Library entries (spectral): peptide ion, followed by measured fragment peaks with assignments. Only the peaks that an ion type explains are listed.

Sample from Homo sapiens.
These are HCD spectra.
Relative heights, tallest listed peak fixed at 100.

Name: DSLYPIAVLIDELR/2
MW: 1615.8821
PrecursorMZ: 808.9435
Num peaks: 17
136.0751 25 Imm-Y
173.1274 4 int. SL-CO
175.1178 9 y1+
183.1483 20 int. PI-CO
201.1218 5 int. SL
211.1428 9 int. PI
282.1796 10 int. PIA
288.2016 11 y2+
298.1381 98 b3-H2O+
316.1481 28 b3+
417.2443 8 y3+
532.2623 6 y4+
645.3487 8 y5+
758.4343 29 y6+
857.4993 25 y7+
928.5448 32 y8+
1138.6825 100 y10+
Assignment confidence: near certain

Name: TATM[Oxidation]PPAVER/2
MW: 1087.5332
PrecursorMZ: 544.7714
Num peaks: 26
145.0963 5 a2+
173.0912 6 b2+
175.1181 8 y1+
231.0784 6 int. TM[Oxidation]-H2O
249.0892 10 int. TM[Oxidation]
256.1274 8 b3-H2O+
274.1382 4 b3+
286.1616 1 y5++
304.1592 1 y2+
334.6883 18 y6++
403.1626 8 b4-H2O+
408.2086 2 y7++
421.1723 3 b4+
449.7232 2 y8-H2O++
458.7282 3 y8++
485.2412 1 y9-H2O++
512.7725 11 parent-CH4SO++
535.7668 6 parent-H2O++
571.3169 11 y5+
650.3564 1 y6-H2O+
651.3394 1 y6-NH3+
668.3687 100 y6+
751.4059 3 y7-CH4SO+
815.4041 5 y7+
852.4550 4 y8-CH4SO+
916.4522 5 y8+
Assignment confidence: near certain

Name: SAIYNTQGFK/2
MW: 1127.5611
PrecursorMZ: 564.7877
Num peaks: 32
101.0713 4 Imm-Q
120.0811 4 Imm-F
129.1024 9 y1-H2O+
130.0863 5 y1-NH3+
131.0816 43 a2+
136.0757 30 Imm-Y
147.1128 9 y1+
157.1335 6 int. AI-CO
159.0764 30 b2+
185.1288 2 int. AI
186.0873 3 int. QG
216.0981 2 int. NT
230.1137 1 int. TQ
244.1655 6 a3+
272.1605 19 b3+
277.1550 5 y2-NH3+
278.1127 5 int. YN
294.1802 5 y2+
351.2025 17 y3+
401.1766 1 int. NTQG
461.2512 2 y4-H2O+
462.2354 3 y4-NH3+
479.2614 7 y4+
485.7543 1 y8++
580.3099 18 y5+
676.3373 4 y6-H2O+
677.3251 7 y6-NH3+
694.3517 45 y6+
839.4040 4 y7-H2O+
840.3904 10 y7-NH3+
857.4150 100 y7+
970.5009 24 y8+
Assignment confidence: near certain

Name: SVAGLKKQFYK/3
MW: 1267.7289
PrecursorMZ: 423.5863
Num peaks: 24
120.0812 14 Imm-F
129.1025 54 y1-H2O+
130.0866 16 y1-NH3+
136.0759 15 Imm-Y
143.1180 6 int. VA-CO
147.1130 19 y1+
159.1130 100 a2+
171.1127 2 int. VA
187.1079 19 b2+
242.1870 2 int. LK
292.1667 2 y2-H2O+
310.1767 5 y2+
421.2533 6 y6++
457.2505 7 y3+
477.7849 5 y7++
506.3034 14 y8++
533.3182 5 y9-NH3++
541.8224 57 y9++
567.2925 2 y4-H2O+
568.2748 4 y4-NH3+
585.3089 3 y4+
591.3588 3 y10++
713.3972 8 y5+
841.4977 5 y6+
Assignment confidence: near certain

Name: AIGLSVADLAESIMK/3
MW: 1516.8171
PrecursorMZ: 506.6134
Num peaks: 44
102.0556 9 Imm-E
104.0534 7 Imm-M
129.1027 16 y1-H2O+
130.0866 14 y1-NH3+
143.1182 27 int. IG-CO
147.1131 32 y1+
157.1339 100 a2+
159.1132 27 int. SV-CO
171.1130 20 int. IG
173.0918 6 int. AE-CO
173.1287 11 int. LS-CO
185.1288 36 b2+
187.0721 7 int. AD
187.1079 15 int. SV
201.0867 8 int. AE
201.1239 26 int. LS
229.1188 8 int. DL
240.1344 19 int. GLS-H2O
242.1503 22 b3+
258.1452 18 int. GLS
270.1096 11 int. AES-H2O
278.1537 36 y2+
286.1405 7 int. VAD
288.1182 10 int. AES
300.1553 6 int. ADL
312.1553 8 int. ESI-H2O
327.2390 11 a4+
330.1660 8 int. ESI
355.2340 8 b4+
373.1704 7 int. SVAD
391.2379 9 y3+
401.2040 8 int. LAES
424.2553 6 b5-H2O+
442.2660 6 b5+
478.2699 28 y4+
523.3235 5 b6-H2O+
541.3335 6 b6+
589.2993 6 y5-H2O+
607.3124 35 y5+
678.3502 58 y6+
727.4006 13 b8+
791.4324 12 y7+
906.4606 17 y8+
977.4992 17 y9+
Assignment confidence: near certain

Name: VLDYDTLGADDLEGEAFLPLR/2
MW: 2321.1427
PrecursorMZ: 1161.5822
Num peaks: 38
136.0757 9 Imm-Y
175.1183 17 y1+
185.1647 38 a2+
213.1597 33 b2+
217.0818 11 int. DT
229.1176 10 int. LD
251.1029 24 int. DY-CO
279.0974 22 int. DY
312.1565 10 int. DTL-H2O
328.1870 42 b3+
330.1661 12 int. DTL
362.1348 14 int. YDT-H2O
368.2279 16 y3-NH3+
380.1453 18 int. YDT
385.2555 90 y3+
394.1249 13 int. DYD
495.1733 12 int. DYDT
498.3403 25 y4+
507.2085 19 int. LDYD
606.2783 13 b5+
645.4102 10 y5+
689.3149 10 b6-H2O+
707.3257 11 b6+
716.4431 23 y6+
845.4909 10 y7+
902.5135 35 y8+
1031.5491 25 y9+
1144.6401 38 y10+
1259.6667 30 y11+
1260.6627 32 y11+ iso1
1374.6873 40 y12+
1375.6879 46 y12+ iso1
1445.7317 29 y13+
1446.7393 31 y13+ iso1
1502.7489 100 y14+
1615.8213 24 y15+
1716.9019 17 y16+
1831.9141 10 y17+
Assignment confidence: near certain